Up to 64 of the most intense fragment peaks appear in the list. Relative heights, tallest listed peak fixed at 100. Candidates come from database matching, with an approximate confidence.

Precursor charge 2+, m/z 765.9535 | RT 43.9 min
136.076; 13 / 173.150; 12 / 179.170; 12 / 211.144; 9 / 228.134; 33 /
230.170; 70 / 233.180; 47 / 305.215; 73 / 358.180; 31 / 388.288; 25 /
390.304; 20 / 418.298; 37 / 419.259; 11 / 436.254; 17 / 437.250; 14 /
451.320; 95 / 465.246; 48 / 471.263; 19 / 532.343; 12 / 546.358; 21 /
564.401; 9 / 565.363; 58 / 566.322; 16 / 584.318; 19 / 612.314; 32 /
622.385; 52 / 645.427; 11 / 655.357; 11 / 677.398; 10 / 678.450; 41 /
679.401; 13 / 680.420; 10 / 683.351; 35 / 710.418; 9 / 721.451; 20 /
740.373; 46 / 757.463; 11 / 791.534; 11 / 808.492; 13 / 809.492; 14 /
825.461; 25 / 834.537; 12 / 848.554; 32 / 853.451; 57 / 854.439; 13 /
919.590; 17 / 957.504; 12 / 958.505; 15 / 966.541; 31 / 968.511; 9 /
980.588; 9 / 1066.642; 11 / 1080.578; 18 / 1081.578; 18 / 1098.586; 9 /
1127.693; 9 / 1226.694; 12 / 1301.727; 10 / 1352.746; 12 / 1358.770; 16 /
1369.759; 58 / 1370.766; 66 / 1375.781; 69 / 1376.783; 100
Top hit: (tmtpro)-C(cam)FAGLLNK(tmtpro)
Match confidence: secure, 99%
Alternative assignments: none found
PTMs: a TMTpro tag on the N-terminus, carbamidomethylation on C1 and a TMTpro tag on K8
Monoisotopic mass: 1529.8885 Da
Error: +2.6 ppm
Bond coverage: 7 of 7
Protein's organism: Homo sapiens
Observed mass: 1529.892 Da
Residues whose order the peaks leave open: none
Marked peaks: 305.215 cleaved tag; 437.250 a1; 451.320 y1; 465.246 b1; 565.363 y2; 584.318 a2; 612.314 b2; 655.357 a3; 678.450 y3; 683.351 b3; 740.373 b4; 791.534 y4; 825.461 a5; 848.554 y5; 853.451 b5; 919.590 y6; 966.541 b6; 1080.578 b7; 1081.578 b7 13C

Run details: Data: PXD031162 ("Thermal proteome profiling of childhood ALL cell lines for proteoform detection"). Organism of origin: Homo sapiens. Conditions of this sample: material: cells; health: childhood B cell precursor acute lymphoblastic leukemia; extract: soluble protein after heat treatment; fraction: 56. The proteins had been digested by trypsin. Instrument: Q Exactive HF (fragmentation by HCD).